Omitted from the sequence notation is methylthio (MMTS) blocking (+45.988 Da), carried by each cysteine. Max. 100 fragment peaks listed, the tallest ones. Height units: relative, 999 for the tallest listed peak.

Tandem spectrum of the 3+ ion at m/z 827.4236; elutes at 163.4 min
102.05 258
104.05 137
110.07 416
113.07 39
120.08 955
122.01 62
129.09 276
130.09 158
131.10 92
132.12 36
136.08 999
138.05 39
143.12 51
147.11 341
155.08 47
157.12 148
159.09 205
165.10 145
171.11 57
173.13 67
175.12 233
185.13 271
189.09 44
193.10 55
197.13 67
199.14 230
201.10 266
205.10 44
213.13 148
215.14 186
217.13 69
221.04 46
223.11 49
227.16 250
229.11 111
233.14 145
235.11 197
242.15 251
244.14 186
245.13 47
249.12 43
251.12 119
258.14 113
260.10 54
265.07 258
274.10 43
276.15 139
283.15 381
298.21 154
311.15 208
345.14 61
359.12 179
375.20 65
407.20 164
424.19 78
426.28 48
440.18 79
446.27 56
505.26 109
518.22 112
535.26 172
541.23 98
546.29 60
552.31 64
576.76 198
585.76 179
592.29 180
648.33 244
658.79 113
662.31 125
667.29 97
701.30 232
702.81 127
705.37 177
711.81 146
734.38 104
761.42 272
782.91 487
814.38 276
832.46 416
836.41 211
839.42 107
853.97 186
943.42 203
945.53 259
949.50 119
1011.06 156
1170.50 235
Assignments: 102.05 Imm-E; 104.05 Imm-M; 110.07 Imm-H; 130.09 y1-NH3; 136.08 Imm-Y; 147.11 y1; 258.14 y2-H2O; 298.21 internal ALL; 407.20 y3; 424.19 b4; 518.22 y4-NH3; 535.26 y4; 585.76 b11-H2O++; 648.33 y5; 667.29 b12-H2O++; 701.30 b6; 702.81 b13-H2O++; 711.81 b13++; 761.42 y6; 814.38 b7; 832.46 y7; 943.42 b8; 945.53 y8; 1170.50 b11-H2O
Matches:
* NAHTYNIEGTSYALLALLQMEK [99%]
Mods: none | Molecular formula: C110H174N28O35S | Theoretical neutral mass: 2479.2417 Da | Mass error: +2.9 ppm | Intensity explained: 38% | Bonds covered: 12 of 21 | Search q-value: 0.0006 | Neutral mass: 2479.249 Da | Order not shown by the fragments: N1-T4, Y5-N6, G9-A13, M20-E21

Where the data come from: The biological material was derived from Gallus gallus. Experimental condition: strain: specific-pathogen-free White Leghorn; material: spleen; time: 4 days post-infection. Proteolysis: trypsin. The instrument used was Q Exactive.